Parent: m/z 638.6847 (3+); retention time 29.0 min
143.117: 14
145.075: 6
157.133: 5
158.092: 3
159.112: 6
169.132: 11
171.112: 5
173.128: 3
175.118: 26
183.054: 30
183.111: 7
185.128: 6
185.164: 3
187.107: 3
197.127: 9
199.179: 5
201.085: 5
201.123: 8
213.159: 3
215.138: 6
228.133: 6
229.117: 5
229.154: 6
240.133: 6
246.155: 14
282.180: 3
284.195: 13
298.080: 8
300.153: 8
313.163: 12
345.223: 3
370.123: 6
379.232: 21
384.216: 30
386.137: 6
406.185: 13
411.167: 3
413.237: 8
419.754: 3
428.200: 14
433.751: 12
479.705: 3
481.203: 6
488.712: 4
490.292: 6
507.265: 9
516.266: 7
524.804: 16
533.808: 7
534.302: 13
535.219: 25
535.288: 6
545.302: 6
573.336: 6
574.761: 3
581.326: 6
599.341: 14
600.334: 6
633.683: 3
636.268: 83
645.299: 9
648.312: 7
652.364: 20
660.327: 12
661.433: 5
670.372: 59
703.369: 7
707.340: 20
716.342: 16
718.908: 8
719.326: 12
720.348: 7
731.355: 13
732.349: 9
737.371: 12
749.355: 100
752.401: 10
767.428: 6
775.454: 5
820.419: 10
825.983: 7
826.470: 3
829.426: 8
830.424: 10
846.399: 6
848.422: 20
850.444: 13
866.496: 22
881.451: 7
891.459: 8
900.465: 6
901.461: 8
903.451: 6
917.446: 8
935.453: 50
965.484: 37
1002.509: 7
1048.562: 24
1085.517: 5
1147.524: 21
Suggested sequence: [+42.0106]-LKESVAPVLSVLTEC[+57.0215]AR (99%)
Modified residues: acetylation on the N-terminus and carbamidomethylation on C15 | Formula: C83H144N22O27S | Theoretical neutral mass: 1913.0292 Da | Protein match: Chaperone Ric-8A (RIC8A, Q9NPQ8) | Measured neutral mass: 1913.032 Da | Order not shown by the fragments: L1-K2, S4-V5
Identified fragments: 143.117 internal VA-CO; 158.092 y1-NH3; 159.112 internal SV-CO; 169.132 internal PV-CO; 171.112 internal VA; 173.128 internal LS-CO; 175.118 y1; 183.111 internal LS-H2O; 185.164 internal VL-CO; 187.107 internal SV; 197.127 internal PV; 201.123 internal LS; 213.159 internal VL; 215.138 internal LT; 246.155 y2; 284.195 b2; 384.216 b7(2+); 406.185 y3; 413.237 b3; 433.751 b8(2+); 490.292 b9(2+); 516.266 y9-NH3(2+); 524.804 b10-H2O(2+); 533.808 b10(2+); 535.219 y4; 581.326 b5-H2O; 599.341 b5; 636.268 y5; 652.364 b6-H2O; 670.372 b6; 731.355 y6-H2O; 749.355 y6; 767.428 b7; 830.424 y7-H2O; 848.422 y7; 866.496 b8; 917.446 y8-H2O; 935.453 y8

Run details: Material from Homo sapiens was analysed. The sample: run type: fraction series; strain: Jurkat; material: cell lysate; extract: ubiquitinated peptides (COFRADIC enrichment); method: Q Exactive. The protease here was trypsin. How were the ions fragmented? By HCD.